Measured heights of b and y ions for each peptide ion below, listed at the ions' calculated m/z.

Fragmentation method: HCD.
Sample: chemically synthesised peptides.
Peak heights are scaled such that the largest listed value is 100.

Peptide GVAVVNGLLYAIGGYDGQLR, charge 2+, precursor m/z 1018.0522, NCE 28
175.1190 13 y1
228.1343 34 b3
327.2027 44 b4
426.2711 14 b5
473.2831 24 y4
588.3100 11 y5
710.4196 11 b8
808.3948 34 y7
823.5036 15 b9
865.4163 100 y8
978.5003 46 y9
1049.5375 60 y10
1212.6007 80 y11
1325.6848 58 y12
1495.7904 27 y14
1609.8333 31 y15
1708.9017 11 y16

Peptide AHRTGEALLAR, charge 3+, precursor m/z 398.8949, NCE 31
175.1190 91 y1
209.1033 21 b2
246.1561 28 y2
326.6617 48 b6^2
359.2401 100 y3
362.1803 32 b7^2
472.3242 46 y4
493.7907 54 y9^2
523.2736 10 b5
543.3613 20 y5
562.3202 50 y10^2
652.3162 31 b6
723.3533 27 b7
830.4730 11 y8
836.4373 15 b8

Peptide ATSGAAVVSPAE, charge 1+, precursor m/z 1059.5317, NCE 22
219.0975 1 y2
316.1503 21 y3
388.1827 4 b5
403.1823 24 y4
459.2198 17 b6
502.2508 11 y5
558.2882 75 b7
601.3192 13 y6
657.3566 92 b8
672.3563 8 y7
743.3934 2 y8
744.3887 100 b9
800.4149 4 y9
841.4414 4 b10
887.4469 4 y10
912.4785 16 b11

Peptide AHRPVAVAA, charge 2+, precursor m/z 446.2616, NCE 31
161.0921 39 y2
209.1033 7 b2
281.1664 20 b5^2
316.6850 44 b6^2
365.2044 13 b3
366.2192 25 b7^2
401.7378 6 b8^2
410.7430 1 y8^2
561.3256 12 b5
632.3627 100 b6
683.4199 5 y7
731.4311 52 b7
802.4683 9 b8
820.4788 1 y8

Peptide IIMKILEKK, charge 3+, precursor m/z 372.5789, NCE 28
147.1128 22 y1
227.1754 18 b2
275.2078 35 y2
379.7604 34 y6^2
404.2504 18 y3
445.2806 94 y7^2
485.3119 3 b8^2
486.3109 15 b4
501.8226 82 y8^2
517.3344 47 y4
599.3949 6 b5
630.4185 100 y5
758.5134 82 y6
889.5540 27 y7

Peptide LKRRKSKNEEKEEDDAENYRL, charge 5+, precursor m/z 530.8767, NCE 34
132.1019 7 y1
228.1660 2 b5^3
277.6979 2 b4^2
288.2030 12 y2
337.8893 3 b8^3
341.7454 2 b5^2
380.9035 3 b9^3
449.3089 5 b7^2
451.2664 38 y3
466.6160 7 b11^3
506.3304 3 b8^2
509.6302 14 b12^3
552.6444 25 b13^3
565.3093 100 y4
570.8516 9 b9^2
590.9868 55 b14^3
629.3290 75 b15^3
635.3729 17 b10^2
653.0081 25 b16^3
694.3519 35 y5
696.0223 5 b17^3
699.4204 13 b11^2
763.9417 11 b12^2
765.3890 5 y6
828.4630 11 b13^2
885.9765 13 b14^2

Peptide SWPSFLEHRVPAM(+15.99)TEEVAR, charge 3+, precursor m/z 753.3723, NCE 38
175.1190 100 y1
246.1561 7 y2
274.1186 61 b2
345.2245 22 y3
474.2671 25 y4
510.2449 8 y9^2
603.3097 30 y5
637.8297 10 y11^2
704.3574 18 y6
704.3621 18 b12^2
706.3592 46 y12^2
770.8805 33 y13^2
827.4225 25 y14^2
900.9567 19 y15^2
944.4727 36 y16^2
992.9991 49 y17^2
1019.4826 17 y9

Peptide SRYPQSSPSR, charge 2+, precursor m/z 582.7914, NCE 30
175.1190 39 y1
244.1404 40 b2
359.2037 12 y3
379.6932 34 y7^2
407.2037 25 b3
446.2358 4 y4
461.2249 33 y8^2
504.2565 3 b4
533.2678 14 y5
539.2755 5 y9^2
632.3151 12 b5
661.3264 9 y6
719.3471 12 b6
758.3792 100 y7
806.3792 39 b7
921.4424 68 y8
990.4639 31 b9

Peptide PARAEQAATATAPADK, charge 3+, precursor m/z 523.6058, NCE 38
147.1128 55 y1
169.0972 17 b2
262.1397 27 y2
263.1426 9 b5^2
325.1983 9 b3
327.1719 54 b6^2
362.6905 28 b7^2
398.2090 10 b8^2
430.2296 100 y4
501.2667 28 y5
525.2780 17 b5
602.3144 30 y6
653.3365 25 b6
673.3515 17 y7
724.3737 33 b7
774.3992 27 y8
795.4108 18 b8

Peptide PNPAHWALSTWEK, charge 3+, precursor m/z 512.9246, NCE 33
147.1128 54 y1
212.1030 100 b2
259.1295 9 b5^2
276.1554 19 y2
309.1557 4 b3
325.6609 4 y5^2
352.1692 27 b6^2
380.1928 17 b4
387.6877 24 b7^2
444.2298 6 b8^2
462.2347 19 y3
517.2518 43 b5
538.2696 5 b10^2
563.2824 31 y4
579.2905 68 y9^2
614.8091 14 y10^2
631.3093 5 b11^2
650.3144 47 y5
663.3355 86 y11^2
720.3569 30 y12^2
763.3985 50 y6
774.3682 9 b7
834.4356 47 y7
1020.5149 32 y8
1157.5739 8 y9

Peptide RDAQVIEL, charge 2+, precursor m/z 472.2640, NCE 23
132.1019 28 y1
236.1192 3 b4^2
261.1445 18 y2
272.1353 1 b2
285.6534 11 b5^2
342.1954 14 b6^2
343.1725 1 b3
374.2286 5 y3
406.7167 6 b7^2
471.2310 19 b4
570.2994 95 b5
683.3835 100 b6
812.4261 56 b7